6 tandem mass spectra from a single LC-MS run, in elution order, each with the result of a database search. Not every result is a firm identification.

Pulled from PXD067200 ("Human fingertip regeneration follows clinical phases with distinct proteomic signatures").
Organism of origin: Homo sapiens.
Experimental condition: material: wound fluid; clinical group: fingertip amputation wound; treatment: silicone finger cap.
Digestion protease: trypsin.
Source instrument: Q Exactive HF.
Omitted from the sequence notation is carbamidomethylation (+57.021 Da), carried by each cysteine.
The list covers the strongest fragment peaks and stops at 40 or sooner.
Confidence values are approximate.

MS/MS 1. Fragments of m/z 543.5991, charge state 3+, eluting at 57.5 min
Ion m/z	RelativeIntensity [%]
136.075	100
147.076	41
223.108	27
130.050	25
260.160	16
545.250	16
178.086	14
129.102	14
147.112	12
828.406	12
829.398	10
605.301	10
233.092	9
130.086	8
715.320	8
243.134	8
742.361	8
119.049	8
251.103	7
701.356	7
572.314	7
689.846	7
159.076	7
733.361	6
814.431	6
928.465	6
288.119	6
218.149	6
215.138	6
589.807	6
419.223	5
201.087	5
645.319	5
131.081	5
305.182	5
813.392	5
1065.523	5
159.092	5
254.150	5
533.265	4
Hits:
1. YSAELHVAH(ox)WNSAK: 25%
2. YSAELH(ox)VAHWNSAK: 20%
Fragment matches (first sequence): y1 (147.112); y2 (218.149); y3 (305.182); y4 (419.223); y5 (605.301); y7 (829.398); y8 (928.465); y9 (1065.523); y9(2+) (533.265); y10(2+) (589.807); y12(2+) (689.846); y13(2+) (733.361); b2 (251.103); y1-H2O (129.102); y1-NH3 (130.086); y11-H2O(2+) (645.319); b2-H2O (233.092); a2 (223.108); internal SA-CO (131.081); internal SA (159.076); internal AE (201.087); internal EL-CO (215.138); internal EL (243.134); internal SAE (288.119); imm. Y (136.075); imm. W (159.092)

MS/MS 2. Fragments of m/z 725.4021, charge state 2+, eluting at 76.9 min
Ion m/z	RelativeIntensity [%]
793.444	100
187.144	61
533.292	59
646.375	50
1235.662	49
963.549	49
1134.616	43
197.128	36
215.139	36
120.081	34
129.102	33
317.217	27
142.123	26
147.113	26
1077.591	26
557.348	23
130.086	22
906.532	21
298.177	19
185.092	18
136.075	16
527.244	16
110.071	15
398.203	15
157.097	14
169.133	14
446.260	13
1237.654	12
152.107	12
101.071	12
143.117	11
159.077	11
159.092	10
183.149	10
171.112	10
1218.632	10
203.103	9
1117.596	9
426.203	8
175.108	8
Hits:
1. LTTGNGLFLSEGLK: 99%
Precursor mass error: +1.5 ppm; Share of listed intensity explained: 81%; Cleavages seen: 11 of 13; Source protein: Alpha-1-antitrypsin (SERPINA1, P01009)
Fragment matches: y1 (147.113); y3 (317.217); y4 (446.260); y5 (533.292); y6 (646.375); y7 (793.444); y8 (906.532); y9 (963.549); y10 (1077.591); y11 (1134.616); y12 (1235.662); b2 (215.139); y1-H2O (129.102); y1-NH3 (130.086); y11-NH3 (1117.596); y12-NH3 (1218.632); b2-H2O (197.128); b3-H2O (298.177); b6-NH3 (527.244); a2 (187.144); internal GL-CO (143.117); internal TG (159.077); internal GL (171.112); internal TT-CO (175.108); internal TT-H2O (185.092); internal TT (203.103); imm. F (120.081)

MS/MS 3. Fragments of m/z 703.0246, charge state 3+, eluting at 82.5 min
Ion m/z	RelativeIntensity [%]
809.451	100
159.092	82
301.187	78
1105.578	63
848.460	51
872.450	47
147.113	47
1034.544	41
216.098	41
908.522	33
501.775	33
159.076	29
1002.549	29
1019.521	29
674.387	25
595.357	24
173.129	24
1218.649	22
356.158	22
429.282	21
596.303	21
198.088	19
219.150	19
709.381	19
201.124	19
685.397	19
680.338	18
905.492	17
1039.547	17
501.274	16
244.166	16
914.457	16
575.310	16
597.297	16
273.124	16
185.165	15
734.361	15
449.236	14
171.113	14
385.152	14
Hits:
1. ASQSIN(deam)TWLAWYQQKPGK: 90%
Precursor mass error: -0.7 ppm; Share of listed intensity explained: 47%; Cleavages seen: 8 of 17; Source protein: Immunoglobulin kappa light chain (P0DOX7)
Fragment matches: y1 (147.113); y3 (301.187); y4 (429.282); y6 (685.397); y7 (848.460); y8 (1034.544); y9 (1105.578); b2 (159.076); b4-H2O (356.158); internal SI-CO (173.129); internal SQ-H2O (198.088); internal SI (201.124); internal SQ (216.098); imm. W (159.092)

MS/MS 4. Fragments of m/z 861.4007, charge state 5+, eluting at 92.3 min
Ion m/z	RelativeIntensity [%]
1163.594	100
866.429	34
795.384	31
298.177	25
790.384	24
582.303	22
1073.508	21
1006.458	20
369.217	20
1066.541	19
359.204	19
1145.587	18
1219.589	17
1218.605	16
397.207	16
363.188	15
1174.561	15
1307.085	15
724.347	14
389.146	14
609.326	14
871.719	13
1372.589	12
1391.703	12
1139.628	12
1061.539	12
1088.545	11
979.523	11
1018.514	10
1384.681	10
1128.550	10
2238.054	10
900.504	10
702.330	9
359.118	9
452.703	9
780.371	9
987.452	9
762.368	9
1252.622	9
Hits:
1. ECCEK(me3)PLLEKSHCIAEVENDEMPADLPSLAADFVESK: 15%
2. ECCEKPLLEK(me3)SHCIAEVENDEMPADLPSLAADFVESK: 15%
Fragment matches (first sequence): y3 (363.188); y5 (609.326); y6 (724.347); y7 (795.384); y8 (866.429); y9 (979.523); y10 (1066.541); y11 (1163.594); y11(2+) (582.303); y13 (1391.703); b19(3+) (790.384); b21(2+) (1307.085); b21(3+) (871.719); b22(2+) (1372.589); y11-H2O (1145.587); b18-NH3 (2238.054); internal LPS (298.177); internal END (359.118); internal PADL (397.207)

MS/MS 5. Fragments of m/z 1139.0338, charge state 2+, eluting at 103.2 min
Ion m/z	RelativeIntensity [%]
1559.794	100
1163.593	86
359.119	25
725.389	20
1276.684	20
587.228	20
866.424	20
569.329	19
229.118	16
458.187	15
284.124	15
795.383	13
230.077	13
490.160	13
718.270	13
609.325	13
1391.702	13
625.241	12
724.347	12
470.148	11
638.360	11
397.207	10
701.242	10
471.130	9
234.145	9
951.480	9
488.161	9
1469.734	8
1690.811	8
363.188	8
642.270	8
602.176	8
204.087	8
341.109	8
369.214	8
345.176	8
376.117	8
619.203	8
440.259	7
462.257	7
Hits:
1. VENDEMPADLPSLAADFVESK: 99%
Precursor mass error: +0.5 ppm; Share of listed intensity explained: 78%; Cleavages seen: 14 of 20; Source protein: Albumin (ALB, P02768)
Fragment matches: y2 (234.145); y3 (363.188); y4 (462.257); y5 (609.325); y6 (724.347); y7 (795.383); y8 (866.424); y11 (1163.593); y12 (1276.684); y13 (1391.702); y15 (1559.794); y16 (1690.811); b2 (229.118); b4 (458.187); b5 (587.228); b6 (718.270); y3-H2O (345.176); b6-NH3 (701.242); internal ND (230.077); internal PAD (284.124); internal END-H2O (341.109); internal END (359.119); internal PSLA (369.214); internal DEM (376.117); internal PADL (397.207); internal ENDE (488.161); internal NDEM (490.160)

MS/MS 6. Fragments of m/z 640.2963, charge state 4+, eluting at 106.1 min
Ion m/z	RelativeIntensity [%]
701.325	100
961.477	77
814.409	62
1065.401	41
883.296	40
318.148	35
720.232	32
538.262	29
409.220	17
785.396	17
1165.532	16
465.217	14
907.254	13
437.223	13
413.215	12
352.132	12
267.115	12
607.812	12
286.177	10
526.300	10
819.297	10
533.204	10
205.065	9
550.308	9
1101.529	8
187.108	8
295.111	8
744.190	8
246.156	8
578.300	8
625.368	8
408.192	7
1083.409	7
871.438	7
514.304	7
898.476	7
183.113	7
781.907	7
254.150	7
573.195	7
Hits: none found